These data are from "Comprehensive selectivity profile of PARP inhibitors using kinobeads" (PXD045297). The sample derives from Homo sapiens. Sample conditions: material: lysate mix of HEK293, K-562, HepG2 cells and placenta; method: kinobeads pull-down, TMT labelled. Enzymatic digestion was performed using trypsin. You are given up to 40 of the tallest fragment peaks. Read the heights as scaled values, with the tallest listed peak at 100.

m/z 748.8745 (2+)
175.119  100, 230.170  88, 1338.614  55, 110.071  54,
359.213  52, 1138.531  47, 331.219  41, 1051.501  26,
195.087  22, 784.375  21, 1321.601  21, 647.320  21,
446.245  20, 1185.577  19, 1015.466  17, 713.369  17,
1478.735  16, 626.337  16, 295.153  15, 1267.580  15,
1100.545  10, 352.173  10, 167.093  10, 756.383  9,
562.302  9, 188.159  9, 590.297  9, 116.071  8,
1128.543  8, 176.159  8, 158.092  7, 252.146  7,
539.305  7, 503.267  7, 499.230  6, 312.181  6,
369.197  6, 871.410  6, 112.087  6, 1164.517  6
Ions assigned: y1 +R (175.12), y2 +H (312.18), y3 +G (369.20), y5 +GL (539.31), y6 +S (626.34), y7 +S (713.37), y11 (1051.50), y12 +S (1138.53), b1 +(tmt)-E (359.21), b2 +S (446.25), b3 +G (503.27), b4 +S (590.30), b5 +G (647.32), b6 +H (784.38), b7 +S (871.41), b9 +SG (1015.47), b10 +L (1128.54), b11 +G (1185.58), y1-NH3 (158.09), y2-NH3 (295.15), y3-NH3 (352.17), b9-H2O++ (499.23), a1 (331.22), a4 (562.30), a6 (756.38), GH-CO internal (167.09), GH internal (195.09), H immonium (110.07), R-NH3 immonium (112.09), cleaved tag (230.17)
Call: (tmt)-ESGSGHSSGLGHR
Estimated probability: 99%
Modifications: a TMT 6/10/11-plex tag on the N-terminus | Calculated mass: 1495.7331 Da | Mass error: +0.9 ppm | Matched intensity: 81% | Backbone bonds with an ion: 12 of 12 | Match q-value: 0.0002 | Taxon: Homo sapiens | Order taken from the database: none